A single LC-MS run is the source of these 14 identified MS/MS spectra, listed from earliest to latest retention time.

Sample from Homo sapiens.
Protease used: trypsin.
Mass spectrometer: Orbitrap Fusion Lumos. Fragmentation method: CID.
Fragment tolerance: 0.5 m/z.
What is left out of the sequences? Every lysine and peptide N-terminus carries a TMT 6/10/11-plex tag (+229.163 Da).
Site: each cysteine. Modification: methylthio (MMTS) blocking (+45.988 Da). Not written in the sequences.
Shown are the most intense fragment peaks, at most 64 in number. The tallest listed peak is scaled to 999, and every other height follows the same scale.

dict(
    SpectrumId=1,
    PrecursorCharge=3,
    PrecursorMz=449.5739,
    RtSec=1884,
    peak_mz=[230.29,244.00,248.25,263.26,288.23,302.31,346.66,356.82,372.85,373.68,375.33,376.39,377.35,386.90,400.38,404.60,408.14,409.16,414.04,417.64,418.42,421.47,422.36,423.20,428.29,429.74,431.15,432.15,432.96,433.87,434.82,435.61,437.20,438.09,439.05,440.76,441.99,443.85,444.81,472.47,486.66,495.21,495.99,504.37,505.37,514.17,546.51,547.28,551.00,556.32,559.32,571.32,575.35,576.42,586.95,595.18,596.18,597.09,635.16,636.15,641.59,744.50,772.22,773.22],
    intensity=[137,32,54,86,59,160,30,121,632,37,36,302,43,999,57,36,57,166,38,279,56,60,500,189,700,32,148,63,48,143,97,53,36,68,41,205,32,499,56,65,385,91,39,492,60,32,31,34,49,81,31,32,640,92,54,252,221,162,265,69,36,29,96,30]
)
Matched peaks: 356.82 is y4 2+; 376.39 is y1; 377.35 is y1 M+1; 386.90 is b4 2+; 422.36 is b5 2+; 431.15 is y5 2+; 443.85 is precursor-H2O 3+; 486.66 is b6 2+; 495.21 is y6 2+; 504.37 is y2; 505.37 is y2 M+1; 575.35 is y3; 576.42 is y3 M+1; 635.16 is b3; 636.15 is b3 M+1; 772.22 is b4; 773.22 is b4 M+1
Potential peptides:
#1 QQCHAQK: 99%
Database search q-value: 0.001
From protein: Carboxymethylenebutenolidase homolog (CMBL, Q96DG6)
Neutral mass: 1345.700 Da
Stretches of unproven order: none

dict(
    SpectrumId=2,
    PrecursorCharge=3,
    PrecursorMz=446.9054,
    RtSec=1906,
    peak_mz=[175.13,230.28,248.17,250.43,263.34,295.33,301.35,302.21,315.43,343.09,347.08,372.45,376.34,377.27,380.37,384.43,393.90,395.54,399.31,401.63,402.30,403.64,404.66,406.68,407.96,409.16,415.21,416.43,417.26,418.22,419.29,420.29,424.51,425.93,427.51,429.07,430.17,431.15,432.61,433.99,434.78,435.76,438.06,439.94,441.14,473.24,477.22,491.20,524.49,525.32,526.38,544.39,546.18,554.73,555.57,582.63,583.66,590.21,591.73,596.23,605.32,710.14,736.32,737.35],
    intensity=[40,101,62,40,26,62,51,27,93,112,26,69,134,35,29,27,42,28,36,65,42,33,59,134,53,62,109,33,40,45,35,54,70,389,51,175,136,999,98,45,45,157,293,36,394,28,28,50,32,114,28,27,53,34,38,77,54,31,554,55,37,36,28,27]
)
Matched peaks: 315.43 is b3 2+; 376.34 is y1; 377.27 is y1 M+1; 441.14 is precursor-H2O 3+; 525.32 is y2; 526.38 is y2 M+1
Potential peptides:
#1 RNENACK: 90%
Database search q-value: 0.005
From protein: Aspartyl/asparaginyl beta-hydroxylase (ASPH, Q12797)
Neutral mass: 1337.694 Da
Stretches of unproven order: R1-E3, N4-A5

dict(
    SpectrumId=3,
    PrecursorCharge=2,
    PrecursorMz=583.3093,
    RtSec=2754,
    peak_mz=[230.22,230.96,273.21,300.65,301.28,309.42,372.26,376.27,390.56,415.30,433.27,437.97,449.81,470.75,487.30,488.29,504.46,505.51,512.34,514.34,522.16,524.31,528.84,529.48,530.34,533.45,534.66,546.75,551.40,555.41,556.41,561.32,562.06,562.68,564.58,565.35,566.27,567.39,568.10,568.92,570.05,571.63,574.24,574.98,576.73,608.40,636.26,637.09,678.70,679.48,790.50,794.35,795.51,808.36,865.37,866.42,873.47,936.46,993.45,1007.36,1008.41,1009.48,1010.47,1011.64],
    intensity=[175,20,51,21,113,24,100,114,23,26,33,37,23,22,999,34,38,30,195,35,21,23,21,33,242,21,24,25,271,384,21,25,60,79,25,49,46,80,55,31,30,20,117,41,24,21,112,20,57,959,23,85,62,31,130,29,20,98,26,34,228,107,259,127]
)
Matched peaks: 273.21 is a1; 301.28 is b1; 372.26 is b2; 376.27 is y1; 415.30 is y2-H2O; 433.27 is y2; 487.30 is b3; 488.29 is b3 M+1; 512.34 is y3-H2O; 530.34 is y3; 574.24 is precursor-H2O 2+; 636.26 is b4; 637.09 is b4 M+1; 679.48 is y4; 794.35 is y5; 865.37 is y6; 866.42 is y6 M+1
Potential peptides:
#1 AADCPGK: 99%
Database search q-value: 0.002
From protein: Protein transport protein Sec24D (SEC24D, O94855)
Neutral mass: 1164.604 Da
Stretches of unproven order: none

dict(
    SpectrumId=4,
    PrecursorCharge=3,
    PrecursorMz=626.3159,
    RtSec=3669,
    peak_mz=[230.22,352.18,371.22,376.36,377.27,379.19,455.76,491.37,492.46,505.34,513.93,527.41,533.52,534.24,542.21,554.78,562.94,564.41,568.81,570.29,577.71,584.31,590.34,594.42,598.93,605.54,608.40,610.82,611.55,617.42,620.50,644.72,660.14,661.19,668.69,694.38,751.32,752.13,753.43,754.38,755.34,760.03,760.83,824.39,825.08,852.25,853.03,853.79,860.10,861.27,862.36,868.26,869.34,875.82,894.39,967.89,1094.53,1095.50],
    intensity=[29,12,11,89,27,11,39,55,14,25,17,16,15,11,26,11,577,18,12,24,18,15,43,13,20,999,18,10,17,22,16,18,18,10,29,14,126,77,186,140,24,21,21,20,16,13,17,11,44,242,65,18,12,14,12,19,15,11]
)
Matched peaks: 376.36 is y1; 455.76 is b5 2+; 491.37 is y2; 492.46 is y2 M+1; 505.34 is b6 2+; 542.21 is b2; 590.34 is y3; 668.69 is y9 2+; 751.32 is b10 2+; 753.43 is y4
Potential peptides:
#1 CYPDRVDYVDK: 99%
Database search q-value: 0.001
From protein: Vacuolar protein sorting-associated protein 35 (VPS35, Q96QK1)
Neutral mass: 1875.926 Da
Stretches of unproven order: C1-Y2, P3-R5

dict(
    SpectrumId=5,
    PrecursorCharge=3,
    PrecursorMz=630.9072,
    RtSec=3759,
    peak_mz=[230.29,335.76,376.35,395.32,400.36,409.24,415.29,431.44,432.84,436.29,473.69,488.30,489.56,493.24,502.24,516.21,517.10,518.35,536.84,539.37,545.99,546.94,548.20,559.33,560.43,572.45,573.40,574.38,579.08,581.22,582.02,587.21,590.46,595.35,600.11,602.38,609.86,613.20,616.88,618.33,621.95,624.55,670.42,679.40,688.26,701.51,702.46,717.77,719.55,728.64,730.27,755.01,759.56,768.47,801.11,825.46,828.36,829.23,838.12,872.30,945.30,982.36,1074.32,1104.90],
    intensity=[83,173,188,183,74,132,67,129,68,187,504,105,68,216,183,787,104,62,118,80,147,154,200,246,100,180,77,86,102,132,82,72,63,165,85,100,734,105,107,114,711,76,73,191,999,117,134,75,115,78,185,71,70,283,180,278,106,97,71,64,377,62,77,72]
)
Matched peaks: 335.76 is b4 2+; 409.24 is b5 2+; 488.30 is a2; 493.24 is b7-H2O 2+; 502.24 is b7 2+; 516.21 is b2; 517.10 is b2 M+1; 536.84 is b8-H2O 2+; 545.99 is b8 2+; 572.45 is b9-H2O 2+; 581.22 is y4; 595.35 is b3-H2O; 602.38 is y10-H2O 2+; 613.20 is b3; 670.42 is b4; 679.40 is y12-H2O 2+; 688.26 is y12 2+; 730.27 is y5; 801.11 is y6; 945.30 is y8; 1074.32 is y9
Potential peptides:
#1 CHPGFEGSACQCER: 99%
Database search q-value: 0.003
From protein: Integrin beta-2 (ITGB2, P05107)
Neutral mass: 1889.700 Da
Stretches of unproven order: C1-H2, Q11-R14

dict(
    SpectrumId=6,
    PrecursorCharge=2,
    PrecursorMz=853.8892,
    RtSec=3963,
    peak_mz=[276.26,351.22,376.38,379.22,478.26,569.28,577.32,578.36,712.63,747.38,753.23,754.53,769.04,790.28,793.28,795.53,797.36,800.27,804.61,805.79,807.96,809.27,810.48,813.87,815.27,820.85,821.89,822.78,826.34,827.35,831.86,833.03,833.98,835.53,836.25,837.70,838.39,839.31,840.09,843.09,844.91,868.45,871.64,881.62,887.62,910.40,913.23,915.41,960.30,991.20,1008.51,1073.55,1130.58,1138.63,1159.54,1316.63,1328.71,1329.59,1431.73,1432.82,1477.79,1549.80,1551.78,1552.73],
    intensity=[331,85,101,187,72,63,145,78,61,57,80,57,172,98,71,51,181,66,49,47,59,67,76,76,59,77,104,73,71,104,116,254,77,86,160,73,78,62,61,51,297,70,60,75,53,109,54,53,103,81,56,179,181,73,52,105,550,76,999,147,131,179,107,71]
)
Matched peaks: 276.26 is y2; 351.22 is a1; 379.22 is b1; 577.32 is b3; 747.38 is y6; 797.36 is b5; 844.91 is precursor-H2O 2+; 910.40 is y7; 1073.55 is y8 or b7; 1130.58 is y9; 1159.54 is a8; 1316.63 is b9; 1328.71 is y11; 1329.59 is y11 M+1; 1431.73 is b10; 1432.82 is b10 M+1
Potential peptides:
#1 CPTGYYLNEDTR: 99%
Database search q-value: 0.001
From protein: Fibrillin-1 (FBN1, P35555)
Neutral mass: 1705.764 Da
Stretches of unproven order: P2-T3, G4-Y5, L7-E9, T11-R12

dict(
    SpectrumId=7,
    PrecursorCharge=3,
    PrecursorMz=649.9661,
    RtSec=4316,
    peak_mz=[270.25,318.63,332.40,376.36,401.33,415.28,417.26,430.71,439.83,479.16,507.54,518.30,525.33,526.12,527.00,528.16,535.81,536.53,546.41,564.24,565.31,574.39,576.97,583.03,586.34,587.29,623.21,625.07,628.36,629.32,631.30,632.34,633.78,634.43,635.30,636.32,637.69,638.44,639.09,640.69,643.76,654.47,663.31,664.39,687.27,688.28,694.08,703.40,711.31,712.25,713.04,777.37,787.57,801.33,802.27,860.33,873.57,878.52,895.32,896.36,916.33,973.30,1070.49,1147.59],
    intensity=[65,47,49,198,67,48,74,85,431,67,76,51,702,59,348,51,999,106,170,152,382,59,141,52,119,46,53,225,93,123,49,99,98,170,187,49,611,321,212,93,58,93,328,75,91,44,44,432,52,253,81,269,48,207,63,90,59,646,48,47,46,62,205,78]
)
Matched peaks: 376.36 is y1; 401.33 is y4 2+; 415.28 is b2; 430.71 is b6-H2O 2+; 439.83 is b6 2+; 525.33 is y2; 535.81 is y7 2+; 564.24 is b3; 565.31 is b9-H2O 2+; 574.39 is b9 2+; 586.34 is y8 2+; 634.43 is y9-H2O 2+; 635.30 is a4; 639.09 is b10-H2O 2+; 654.47 is y3; 663.31 is b4; 664.39 is b4 M+1; 703.40 is b11-H2O 2+; 712.25 is b11 2+; 777.37 is b5; 801.33 is y4; 802.27 is y4 M+1; 878.52 is b6; 916.33 is y5; 973.30 is y6; 1070.49 is y7; 1147.59 is b9
Potential peptides:
#1 GQCVNTPGDFECK: 99%
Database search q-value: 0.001
From protein: Fibrillin-1 (FBN1, P35555)
Neutral mass: 1946.876 Da
Stretches of unproven order: G1-Q2

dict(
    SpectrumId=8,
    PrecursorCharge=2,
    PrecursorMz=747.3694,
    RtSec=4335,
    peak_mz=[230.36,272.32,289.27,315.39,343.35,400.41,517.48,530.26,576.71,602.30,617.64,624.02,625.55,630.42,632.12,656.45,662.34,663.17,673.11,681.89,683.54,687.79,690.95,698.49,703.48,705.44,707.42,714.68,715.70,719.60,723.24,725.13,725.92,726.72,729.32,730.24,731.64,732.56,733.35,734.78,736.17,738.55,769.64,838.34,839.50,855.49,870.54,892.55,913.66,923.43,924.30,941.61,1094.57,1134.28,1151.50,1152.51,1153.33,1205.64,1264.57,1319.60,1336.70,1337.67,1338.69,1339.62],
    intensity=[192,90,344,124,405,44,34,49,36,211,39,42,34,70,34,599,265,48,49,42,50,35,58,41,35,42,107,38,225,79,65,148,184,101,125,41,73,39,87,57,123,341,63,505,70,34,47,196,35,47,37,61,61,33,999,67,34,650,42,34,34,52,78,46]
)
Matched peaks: 272.32 is y2-NH3; 289.27 is y2; 315.39 is a1; 343.35 is b1; 656.45 is b4; 725.13 is y6; 738.55 is precursor-H2O 2+; 769.64 is b5; 838.34 is y7; 839.50 is y7 M+1; 870.54 is b6; 913.66 is a7; 941.61 is b7; 1151.50 is y10; 1152.51 is y10 M+1; 1205.64 is b9; 1319.60 is b10
Potential peptides:
#1 LPTDLTACDNR: 99%
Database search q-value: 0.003
From protein: NudC domain-containing protein 1 (NUDCD1, Q96RS6)
Neutral mass: 1492.724 Da
Stretches of unproven order: P2-D4, C8-D9

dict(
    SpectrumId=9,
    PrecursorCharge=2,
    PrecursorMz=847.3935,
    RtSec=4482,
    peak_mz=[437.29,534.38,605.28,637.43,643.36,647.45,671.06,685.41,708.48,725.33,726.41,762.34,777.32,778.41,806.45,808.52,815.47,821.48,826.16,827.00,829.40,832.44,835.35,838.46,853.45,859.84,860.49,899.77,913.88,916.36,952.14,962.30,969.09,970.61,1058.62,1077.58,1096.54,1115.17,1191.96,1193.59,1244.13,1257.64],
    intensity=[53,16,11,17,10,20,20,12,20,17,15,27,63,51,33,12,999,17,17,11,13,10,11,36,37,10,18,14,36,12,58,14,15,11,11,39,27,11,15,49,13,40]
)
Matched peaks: 437.29 is y3; 647.45 is y5-H2O; 708.48 is b4-H2O; 838.46 is precursor-H2O 2+; 853.45 is y7; 1257.64 is b9
Potential peptides:
#1 SLCM[Oxidation]DTSLDVYR: 90%
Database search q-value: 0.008
From protein: Dehydrogenase/reductase SDR family member 7 (DHRS7, Q9Y394)
Neutral mass: 1692.772 Da
Stretches of unproven order: S1-D5, T6-D9, V10-R12

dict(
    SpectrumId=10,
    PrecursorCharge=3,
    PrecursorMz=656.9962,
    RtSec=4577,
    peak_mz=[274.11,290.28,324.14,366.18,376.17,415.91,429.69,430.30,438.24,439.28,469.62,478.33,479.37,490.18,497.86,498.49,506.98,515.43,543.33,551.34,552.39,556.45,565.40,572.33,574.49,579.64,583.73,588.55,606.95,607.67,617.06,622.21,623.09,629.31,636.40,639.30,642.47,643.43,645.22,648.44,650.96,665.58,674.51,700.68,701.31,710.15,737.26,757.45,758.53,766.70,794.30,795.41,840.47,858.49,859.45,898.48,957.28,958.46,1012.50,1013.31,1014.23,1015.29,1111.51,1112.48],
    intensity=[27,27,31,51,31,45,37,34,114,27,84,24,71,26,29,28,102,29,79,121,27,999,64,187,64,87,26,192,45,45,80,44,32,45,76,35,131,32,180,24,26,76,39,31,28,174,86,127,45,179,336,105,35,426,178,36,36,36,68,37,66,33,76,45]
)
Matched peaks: 324.14 is y2; 438.24 is y3; 439.28 is y3 M+1; 479.37 is y8 2+; 506.98 is b8 2+; 515.43 is a3; 543.33 is b3; 551.34 is y4; 552.39 is y4 M+1; 556.45 is y10 2+; 588.55 is b9 2+; 617.06 is b10 2+; 622.21 is y5; 642.47 is b4; 643.43 is b4 M+1; 710.15 is b12 2+; 737.26 is y6; 757.45 is b5; 758.53 is b5 M+1; 766.70 is b13 2+; 794.30 is y7; 795.41 is y7 M+1; 840.47 is b6-H2O; 858.49 is b6; 859.45 is b6 M+1; 957.28 is y8; 1012.50 is b8; 1013.31 is b8 M+1; 1111.51 is y10; 1112.48 is y10 M+1
Potential peptides:
#1 LTVVDTPGYGDAINCR: 99%
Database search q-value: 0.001
From protein: Septin-2 (SEPTIN2, Q15019)
Neutral mass: 1967.967 Da
Stretches of unproven order: L1-V3, P7-G8, C15-R16

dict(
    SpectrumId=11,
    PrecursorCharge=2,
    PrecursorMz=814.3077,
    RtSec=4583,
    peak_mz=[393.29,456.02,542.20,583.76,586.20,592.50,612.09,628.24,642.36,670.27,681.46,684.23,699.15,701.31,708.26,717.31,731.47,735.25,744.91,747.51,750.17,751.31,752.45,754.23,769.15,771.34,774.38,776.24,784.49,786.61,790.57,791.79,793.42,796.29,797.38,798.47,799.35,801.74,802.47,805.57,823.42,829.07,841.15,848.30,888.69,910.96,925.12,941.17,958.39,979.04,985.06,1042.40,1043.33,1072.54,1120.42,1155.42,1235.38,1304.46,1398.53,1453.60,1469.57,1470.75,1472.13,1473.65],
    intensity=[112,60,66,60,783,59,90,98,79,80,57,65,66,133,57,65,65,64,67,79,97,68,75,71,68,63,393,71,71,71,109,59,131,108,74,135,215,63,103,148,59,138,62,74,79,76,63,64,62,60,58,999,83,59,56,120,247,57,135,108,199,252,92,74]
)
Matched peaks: 393.29 is b1; 456.02 is y3-NH3; 542.20 is b2; 586.20 is y4; 642.36 is a3; 670.27 is b3; 684.23 is y5-NH3; 701.31 is y5; 771.34 is a4; 799.35 is b4; 805.57 is precursor-H2O 2+; 958.39 is y7; 1042.40 is b6; 1043.33 is b6 M+1; 1155.42 is b7; 1235.38 is y9; 1304.46 is b8; 1453.60 is b9
Potential peptides:
#1 YCQEQDLCCR: 99%
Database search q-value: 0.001
From protein: Tubulointerstitial nephritis antigen-like (TINAGL1, Q9GZM7)
Neutral mass: 1626.601 Da
Stretches of unproven order: none

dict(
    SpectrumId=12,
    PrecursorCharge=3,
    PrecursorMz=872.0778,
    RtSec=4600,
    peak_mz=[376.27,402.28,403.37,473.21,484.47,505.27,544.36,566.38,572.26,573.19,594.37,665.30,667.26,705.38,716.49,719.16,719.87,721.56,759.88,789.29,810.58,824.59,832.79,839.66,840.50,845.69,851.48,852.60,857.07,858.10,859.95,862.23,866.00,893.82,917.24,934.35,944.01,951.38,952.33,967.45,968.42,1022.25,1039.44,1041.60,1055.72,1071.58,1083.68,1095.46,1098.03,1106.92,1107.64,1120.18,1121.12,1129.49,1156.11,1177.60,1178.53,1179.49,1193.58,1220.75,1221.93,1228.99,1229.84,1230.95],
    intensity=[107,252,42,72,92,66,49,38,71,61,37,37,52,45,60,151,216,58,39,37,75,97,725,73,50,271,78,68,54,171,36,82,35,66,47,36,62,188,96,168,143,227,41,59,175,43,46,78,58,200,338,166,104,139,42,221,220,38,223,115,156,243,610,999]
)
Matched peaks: 376.27 is y1; 402.28 is b2; 403.37 is b2 M+1; 473.21 is b3; 484.47 is y6 2+; 505.27 is y2; 544.36 is a4; 572.26 is b4; 667.26 is y9 2+; 719.16 is b11 2+; 824.59 is b13 2+; 832.79 is y12 2+; 951.38 is b7; 952.33 is b7 M+1; 967.45 is y6; 1022.25 is y15 2+; 1055.72 is b17 2+; 1071.58 is y16 2+; 1095.46 is b9; 1098.03 is y17-H2O 2+; 1106.92 is y17 2+; 1120.18 is b18 2+; 1177.60 is y8
Potential peptides:
#1 GDAVCTESGWRPLPSCEEK: 99%
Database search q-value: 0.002
From protein: Complement factor H (CFH, P08603)
Neutral mass: 2613.212 Da
Stretches of unproven order: G1-D2, C5-E7, S8-G9, P12-L13, P14-E17

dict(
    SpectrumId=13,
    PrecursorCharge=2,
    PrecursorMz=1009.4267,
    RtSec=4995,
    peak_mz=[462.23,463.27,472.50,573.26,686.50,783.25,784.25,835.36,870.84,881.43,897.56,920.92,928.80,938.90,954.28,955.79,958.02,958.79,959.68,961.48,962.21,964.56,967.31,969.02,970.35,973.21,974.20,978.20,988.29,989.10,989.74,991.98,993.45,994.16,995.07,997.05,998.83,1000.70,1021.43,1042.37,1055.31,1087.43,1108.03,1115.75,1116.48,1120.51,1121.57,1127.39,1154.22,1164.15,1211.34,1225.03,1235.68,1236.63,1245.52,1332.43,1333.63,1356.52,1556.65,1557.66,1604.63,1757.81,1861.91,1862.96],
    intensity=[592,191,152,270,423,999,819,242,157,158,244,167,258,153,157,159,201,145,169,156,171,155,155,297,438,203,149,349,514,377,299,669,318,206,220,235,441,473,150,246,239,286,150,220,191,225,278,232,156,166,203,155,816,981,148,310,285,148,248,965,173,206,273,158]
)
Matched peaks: 462.23 is y4; 463.27 is y4 M+1; 573.26 is b4; 686.50 is b5; 783.25 is y7; 835.36 is b6; 993.45 is a7; 1000.70 is precursor-H2O 2+; 1021.43 is b7; 1120.51 is b8; 1235.68 is b9; 1332.43 is y11; 1333.63 is y11 M+1; 1556.65 is b12
Potential peptides:
#1 GQGTICWVDCGDAESR: 99%
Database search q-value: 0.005
From protein: Protein disulfide-isomerase A5 (PDIA5, Q14554)
Neutral mass: 2016.839 Da
Stretches of unproven order: G1-T4, C10-D12, A13-R16

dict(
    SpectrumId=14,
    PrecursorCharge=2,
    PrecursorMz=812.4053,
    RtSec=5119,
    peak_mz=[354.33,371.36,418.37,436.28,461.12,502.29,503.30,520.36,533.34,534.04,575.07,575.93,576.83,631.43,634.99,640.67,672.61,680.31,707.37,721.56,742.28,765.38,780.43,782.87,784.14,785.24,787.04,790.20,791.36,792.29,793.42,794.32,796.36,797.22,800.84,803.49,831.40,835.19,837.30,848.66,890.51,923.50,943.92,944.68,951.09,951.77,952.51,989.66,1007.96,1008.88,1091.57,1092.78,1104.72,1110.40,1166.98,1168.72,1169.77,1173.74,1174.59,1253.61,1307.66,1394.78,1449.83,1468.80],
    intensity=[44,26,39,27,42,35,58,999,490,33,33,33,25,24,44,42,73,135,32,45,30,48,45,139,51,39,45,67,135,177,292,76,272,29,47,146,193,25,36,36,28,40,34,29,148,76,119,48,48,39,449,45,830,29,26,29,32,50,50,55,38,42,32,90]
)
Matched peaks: 354.33 is y3-NH3; 371.36 is y3; 418.37 is b2; 502.29 is y4-H2O; 503.30 is y4-NH3; 520.36 is y4; 533.34 is b3; 680.31 is b4; 765.38 is a5; 793.42 is b5; 794.32 is b5 M+1; 803.49 is precursor-H2O 2+; 831.40 is y7; 890.51 is b6; 989.66 is b7; 1091.57 is y9; 1104.72 is b8; 1253.61 is b9; 1307.66 is y11; 1449.83 is b11
Potential peptides:
#1 STDFLPVDCPVR: 99%
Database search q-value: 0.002
From protein: E3 ubiquitin-protein ligase RNF213 (RNF213, Q63HN8)
Neutral mass: 1622.796 Da
Stretches of unproven order: P10-V11